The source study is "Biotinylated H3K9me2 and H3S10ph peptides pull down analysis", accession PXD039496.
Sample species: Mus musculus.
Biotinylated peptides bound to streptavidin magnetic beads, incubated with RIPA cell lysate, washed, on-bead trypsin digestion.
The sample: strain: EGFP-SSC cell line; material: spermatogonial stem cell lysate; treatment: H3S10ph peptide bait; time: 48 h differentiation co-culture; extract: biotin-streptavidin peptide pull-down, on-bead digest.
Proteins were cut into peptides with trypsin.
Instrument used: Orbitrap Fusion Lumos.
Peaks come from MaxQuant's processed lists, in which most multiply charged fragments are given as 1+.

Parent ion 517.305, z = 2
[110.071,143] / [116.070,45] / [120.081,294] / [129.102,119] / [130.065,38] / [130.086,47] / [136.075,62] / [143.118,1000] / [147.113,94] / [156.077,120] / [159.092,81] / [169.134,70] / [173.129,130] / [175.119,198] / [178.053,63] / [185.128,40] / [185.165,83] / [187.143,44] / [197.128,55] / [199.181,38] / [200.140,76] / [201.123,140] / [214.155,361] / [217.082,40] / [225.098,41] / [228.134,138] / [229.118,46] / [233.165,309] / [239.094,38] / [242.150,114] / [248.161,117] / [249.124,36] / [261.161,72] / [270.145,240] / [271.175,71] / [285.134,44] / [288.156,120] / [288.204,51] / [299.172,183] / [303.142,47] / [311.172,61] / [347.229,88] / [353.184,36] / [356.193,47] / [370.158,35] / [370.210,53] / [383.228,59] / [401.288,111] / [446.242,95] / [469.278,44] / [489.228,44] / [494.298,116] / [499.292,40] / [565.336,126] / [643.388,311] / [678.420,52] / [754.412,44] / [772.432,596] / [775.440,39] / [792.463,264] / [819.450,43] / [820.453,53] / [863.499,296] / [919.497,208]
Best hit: [Carbamidomethyl]-IANLAFVTK [0.85]
Modifications: carbamidomethylation on the N-terminus | Monoisotopic mass: 1032.5968 Da | Backbone bonds with an ion: 8 of 8 | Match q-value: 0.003 | From protein: Putative helicase MOV-10 (Mov10, P23249) | Position in protein: 63-71 | Protein's organism: Mus musculus | Residues whose order the peaks leave open: none
Interpreted peaks: F immonium = 120.081; y1-18 = 129.102; y1-17 = 130.086; a1 = 143.118; y1 = 147.113; a2 = 214.155; b2 = 242.150; y2 = 248.161; int ANL = 299.172; y3 = 347.229; b3 = 356.193; int ANLA = 370.210; int NLAF = 446.242; b4 = 469.278; y4 = 494.298; y5 = 565.336; y6 = 678.420; y7-17 = 775.440; y7 = 792.463; y8 = 863.499